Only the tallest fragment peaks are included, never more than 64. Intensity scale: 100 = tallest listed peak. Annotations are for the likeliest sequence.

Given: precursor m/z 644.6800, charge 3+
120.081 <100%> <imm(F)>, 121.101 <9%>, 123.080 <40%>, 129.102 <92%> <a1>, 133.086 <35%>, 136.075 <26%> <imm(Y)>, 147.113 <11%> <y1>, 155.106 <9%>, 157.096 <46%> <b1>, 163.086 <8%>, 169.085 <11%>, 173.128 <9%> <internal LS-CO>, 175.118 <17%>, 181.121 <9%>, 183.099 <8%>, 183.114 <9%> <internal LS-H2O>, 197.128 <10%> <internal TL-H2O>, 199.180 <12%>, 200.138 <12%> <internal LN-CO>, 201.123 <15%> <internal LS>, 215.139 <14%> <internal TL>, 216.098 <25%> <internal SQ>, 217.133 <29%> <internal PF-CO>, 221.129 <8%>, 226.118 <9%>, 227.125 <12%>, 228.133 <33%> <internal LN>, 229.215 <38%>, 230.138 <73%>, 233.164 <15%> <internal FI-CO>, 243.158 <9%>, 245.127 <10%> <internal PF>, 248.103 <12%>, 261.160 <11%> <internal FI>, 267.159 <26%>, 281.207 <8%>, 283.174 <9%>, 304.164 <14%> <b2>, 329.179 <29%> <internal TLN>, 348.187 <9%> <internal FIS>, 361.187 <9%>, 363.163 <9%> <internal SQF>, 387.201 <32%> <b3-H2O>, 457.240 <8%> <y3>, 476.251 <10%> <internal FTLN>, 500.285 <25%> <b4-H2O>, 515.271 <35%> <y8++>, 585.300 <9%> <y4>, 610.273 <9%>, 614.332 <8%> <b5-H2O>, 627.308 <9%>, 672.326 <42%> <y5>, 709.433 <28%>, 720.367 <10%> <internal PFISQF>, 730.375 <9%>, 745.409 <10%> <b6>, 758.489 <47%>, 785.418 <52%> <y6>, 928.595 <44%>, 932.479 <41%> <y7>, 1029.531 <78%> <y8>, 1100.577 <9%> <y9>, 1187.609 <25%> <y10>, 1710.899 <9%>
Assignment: [Carbamyl]-IFTLNLSAPFISQFYK, confident
Modified residues: carbamylation on the N-terminus | Elemental formula: C94H138N20O24 | Theoretical neutral mass: 1931.0193 Da | Mass error: -0.6 ppm | Backbone bonds with an ion: 11 of 15 | Protein match: Adenosine kinase (ADK, P55263) | Residues: 209-224 | Protein's organism: Homo sapiens | Observed mass: 1931.018 Da | Residues whose order the peaks leave open: T3-L6, F14-Y15

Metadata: This one is from Homo sapiens. Proteins were proteolysed with trypsin. The method of fragmentation was HCD.